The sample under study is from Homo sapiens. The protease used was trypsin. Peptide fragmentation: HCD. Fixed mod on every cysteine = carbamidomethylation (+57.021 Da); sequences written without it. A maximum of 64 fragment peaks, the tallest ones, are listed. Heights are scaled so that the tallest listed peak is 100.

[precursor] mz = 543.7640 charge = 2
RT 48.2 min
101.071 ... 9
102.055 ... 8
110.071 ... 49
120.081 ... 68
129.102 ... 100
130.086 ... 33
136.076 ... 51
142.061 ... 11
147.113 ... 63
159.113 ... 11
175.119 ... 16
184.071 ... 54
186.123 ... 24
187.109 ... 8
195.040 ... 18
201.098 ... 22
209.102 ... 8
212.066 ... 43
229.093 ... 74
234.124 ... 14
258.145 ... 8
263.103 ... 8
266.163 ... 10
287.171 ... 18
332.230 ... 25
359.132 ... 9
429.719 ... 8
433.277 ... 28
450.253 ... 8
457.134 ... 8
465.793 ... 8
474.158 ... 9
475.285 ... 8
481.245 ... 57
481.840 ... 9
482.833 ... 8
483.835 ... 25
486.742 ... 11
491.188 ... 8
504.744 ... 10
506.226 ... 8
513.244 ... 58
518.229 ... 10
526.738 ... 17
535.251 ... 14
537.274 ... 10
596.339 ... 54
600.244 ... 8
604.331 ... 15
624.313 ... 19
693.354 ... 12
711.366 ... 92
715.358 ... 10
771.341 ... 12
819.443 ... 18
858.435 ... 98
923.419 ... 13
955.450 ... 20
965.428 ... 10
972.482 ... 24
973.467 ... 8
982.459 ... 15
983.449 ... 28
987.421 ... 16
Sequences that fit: {"NNFDYTGKK": 0.99}
PTMs: none
Calculated mass: 1085.5142 Da
Cleavages seen: 7 of 8
Species: Homo sapiens
Observed mass: 1085.513 Da
Annotation:
147.113  y1
332.230  y3
433.277  y4
596.339  y5
711.366  y6
858.435  y7
429.719  y7²⁺
972.482  y8
486.742  y8²⁺
229.093  b2
491.188  b4
129.102  y1-H2O
130.086  y1-NH3
693.354  y6-H2O
955.450  y8-NH3
212.066  b2-NH3
359.132  b3-NH3
474.158  b4-NH3
201.098  a2
535.251  prec-NH3²⁺
186.123  int(GK)
263.103  int(FD)
287.171  int(TGK)
120.081  imm F
136.076  imm Y